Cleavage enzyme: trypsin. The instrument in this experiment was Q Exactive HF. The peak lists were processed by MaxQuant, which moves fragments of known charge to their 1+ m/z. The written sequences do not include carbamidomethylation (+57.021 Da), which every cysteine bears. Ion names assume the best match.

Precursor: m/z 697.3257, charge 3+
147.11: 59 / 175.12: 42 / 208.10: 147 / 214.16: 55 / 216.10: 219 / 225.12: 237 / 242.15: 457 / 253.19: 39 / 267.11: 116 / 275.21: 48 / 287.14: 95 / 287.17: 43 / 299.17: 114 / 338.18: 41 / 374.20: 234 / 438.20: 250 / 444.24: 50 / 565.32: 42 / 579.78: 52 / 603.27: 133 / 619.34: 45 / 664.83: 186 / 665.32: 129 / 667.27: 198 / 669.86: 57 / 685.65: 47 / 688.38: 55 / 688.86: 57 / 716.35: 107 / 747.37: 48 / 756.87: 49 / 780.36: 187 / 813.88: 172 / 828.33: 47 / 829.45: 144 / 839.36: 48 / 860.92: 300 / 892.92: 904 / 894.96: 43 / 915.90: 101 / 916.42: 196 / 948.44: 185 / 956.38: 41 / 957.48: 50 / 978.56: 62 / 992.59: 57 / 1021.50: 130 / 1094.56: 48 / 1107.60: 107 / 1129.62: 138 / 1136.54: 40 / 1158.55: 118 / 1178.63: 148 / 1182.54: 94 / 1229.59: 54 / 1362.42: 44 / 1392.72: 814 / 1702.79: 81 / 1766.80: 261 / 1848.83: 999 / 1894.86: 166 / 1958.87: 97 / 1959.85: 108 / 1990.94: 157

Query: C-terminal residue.
Lysine (K).

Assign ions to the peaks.
ion	m/z
y1	147.11
y4	438.20
y6	667.27
y7	780.36
y9	1021.50
y10	1158.55
y10^2	579.78
y11	1229.59
y17	1848.83
b2	242.15
b3	299.17
y3-64	287.17
y4-64	374.20
y6-64	603.27
y10-64	1094.56
y17-18^2	915.90
y17-17^2	916.42
y18-18	1958.87
y18-17	1959.85
b2-17	225.12
a2	214.16
int. QGT	287.14

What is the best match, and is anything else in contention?
LQGTNM[Oxidation]EAAHQLINDSGM[Oxidation]K [0.99]

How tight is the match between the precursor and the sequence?
Using the theoretical m/z of 697.3262, one obtains an error of -0.7 ppm.